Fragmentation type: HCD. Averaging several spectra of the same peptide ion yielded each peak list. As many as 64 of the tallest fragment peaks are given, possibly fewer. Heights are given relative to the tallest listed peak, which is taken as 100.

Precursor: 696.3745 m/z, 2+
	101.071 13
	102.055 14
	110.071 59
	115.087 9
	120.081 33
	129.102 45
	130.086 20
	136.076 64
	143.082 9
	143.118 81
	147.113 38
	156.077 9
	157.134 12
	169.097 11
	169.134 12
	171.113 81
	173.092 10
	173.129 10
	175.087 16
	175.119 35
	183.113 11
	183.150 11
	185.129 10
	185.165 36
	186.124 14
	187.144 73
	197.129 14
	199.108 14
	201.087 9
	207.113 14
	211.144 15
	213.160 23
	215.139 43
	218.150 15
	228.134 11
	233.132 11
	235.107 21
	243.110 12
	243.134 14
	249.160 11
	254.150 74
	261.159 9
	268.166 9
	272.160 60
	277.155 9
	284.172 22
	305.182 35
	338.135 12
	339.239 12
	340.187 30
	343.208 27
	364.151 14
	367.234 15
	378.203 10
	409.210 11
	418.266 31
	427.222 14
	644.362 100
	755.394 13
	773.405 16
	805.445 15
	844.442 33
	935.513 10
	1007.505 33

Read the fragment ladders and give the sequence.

The uncharged mass of the precursor at m/z 696.3745 (2+) is 1390.734 Da.

Reading the y ions from the C-terminus, with water plus a proton (19.018) as the start:
y1 147.113: +128.095 = K
y2 218.150: +71.037 = A
y3 305.182: +87.032 = S
y4 418.266: +113.084 = L/I
y6 644.362: +226.096 = a gap that fits E + P (order open)
y7 773.405: +129.043 = E
y8 844.442: +71.037 = A
y9 1007.505: +163.063 = Y
From the end of the y ladder to the whole peptide (MH+): 384.24 = a stretch that the mass alone does not identify

b series, N-terminal residue first, counted from a proton (1.007):
b2 171.113: +170.106 = a gap that fits A + V, or G + L/I (order open)
b3 272.160: +101.047 = T

The complement of y 1007.505 lies 113.08 from b 272.160: L/I

What the steps support is (170.106 Da)TLYAE(226.096 Da)LSAK; they leave the rest open. Each L may be isoleucine.

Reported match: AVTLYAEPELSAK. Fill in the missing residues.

- AV: calculated 170.106, observed 170.106
- PE: calculated 226.095, observed 226.096
Whole peptide: calculated 1390.734 Da, measured 1390.734.

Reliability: 0.99
Annotated peaks:
644.362  y6
171.113  b2
143.118  a2
254.150  b3-H2O
187.144  int TL-CO
136.076  immonium Y
272.160  b3
129.102  y1-H2O
215.139  int TL
147.113  y1
305.182  y3
844.442  y8
1007.505  y9
418.266  y4
340.187  int PEL
235.107  int YA
130.086  y1-NH3
773.405  y7
367.234  b4-H2O
218.150  y2
243.134  int EL
427.222  int PELS
197.129  int TL-H2O
207.113  int YA-CO
102.055  immonium E
364.151  int YAE
755.394  y7-H2O
249.160  int LY-CO
378.203  y7-H2O^2+
173.092  int AE-CO
201.087  int AE
277.155  int LY